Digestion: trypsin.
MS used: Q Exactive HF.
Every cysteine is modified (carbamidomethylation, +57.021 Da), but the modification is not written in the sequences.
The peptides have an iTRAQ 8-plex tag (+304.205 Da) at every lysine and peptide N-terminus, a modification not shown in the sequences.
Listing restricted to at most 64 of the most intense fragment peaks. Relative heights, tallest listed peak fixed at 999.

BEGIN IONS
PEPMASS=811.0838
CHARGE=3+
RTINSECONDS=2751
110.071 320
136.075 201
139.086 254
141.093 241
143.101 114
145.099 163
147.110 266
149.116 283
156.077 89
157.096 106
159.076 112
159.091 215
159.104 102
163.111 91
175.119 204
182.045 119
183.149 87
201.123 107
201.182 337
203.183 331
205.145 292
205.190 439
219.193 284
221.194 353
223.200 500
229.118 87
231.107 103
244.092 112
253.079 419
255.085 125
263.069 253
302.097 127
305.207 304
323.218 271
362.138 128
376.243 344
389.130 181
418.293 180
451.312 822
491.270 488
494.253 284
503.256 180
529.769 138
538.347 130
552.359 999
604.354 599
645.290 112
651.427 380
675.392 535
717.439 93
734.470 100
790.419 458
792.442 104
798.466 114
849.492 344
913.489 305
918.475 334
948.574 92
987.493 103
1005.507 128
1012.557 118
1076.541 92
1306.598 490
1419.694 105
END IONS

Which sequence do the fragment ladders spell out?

The precursor m/z of 811.0838 at charge 3+ translates to a neutral mass of 2430.230 Da.

Take water plus a proton (19.018) as the start and read the y series from the C-terminus:
y1 451.312: +432.294 = K(+304.21)
y2 552.359: +101.047 = T
y3 651.427: +99.068 = V
y4 798.466: +147.039 = M(+15.99)
y5 913.489: +115.023 = D
y6 1012.557: +99.068 = V
From the end of the y ladder to the whole peptide (MH+): 1418.68 = a stretch of undetermined residues

b ions: N-terminus first, starting mass one proton (1.007):
b1 376.243: +375.236 = A with the terminal +304.21
b2 491.270: +115.027 = D
b3 604.354: +113.084 = L/I
b4 675.392: +71.038 = A
b5 790.419: +115.027 = D
b6 918.475: +128.056 = Q
b7 1005.507: +87.032 = S
b8 1076.541: +71.034 = A
b10 1306.598: +230.057 = tentatively D + D
b11 1419.694: +113.096 = L/I

So far the sequence reads ADLADQSA<230.057>LVDM[Oxidation]VTK, with masses in place of the unread parts. L is written for L/I.

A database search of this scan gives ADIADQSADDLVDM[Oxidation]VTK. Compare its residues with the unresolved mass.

- DD: calculated 230.054, observed 230.057
Calculated mass 2430.241 Da; observed 2430.230 Da.

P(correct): 0.99
Labelled peaks:
- y1, 451.312
- y2, 552.359
- y3, 651.427
- y4, 798.466
- y5, 913.489
- y6, 1012.557
- b1, 376.243
- b2, 491.270
- b3, 604.354
- b4, 675.392
- b5, 790.419
- b6, 918.475
- b7, 1005.507
- b8, 1076.541
- b10, 1306.598
- b11, 1419.694
- y4-CH4SO, 734.470
- y5-CH4SO, 849.492
- b7-H2O, 987.493
- internal SA, 159.076
- internal VT, 201.123
- internal DI, 229.118
- internal DQ, 244.092
- internal DM[Oxidation], 263.069
- internal ADD, 302.097
- internal VDM[Oxidation], 362.138
- internal SADD, 389.130
- cleaved tag, 305.207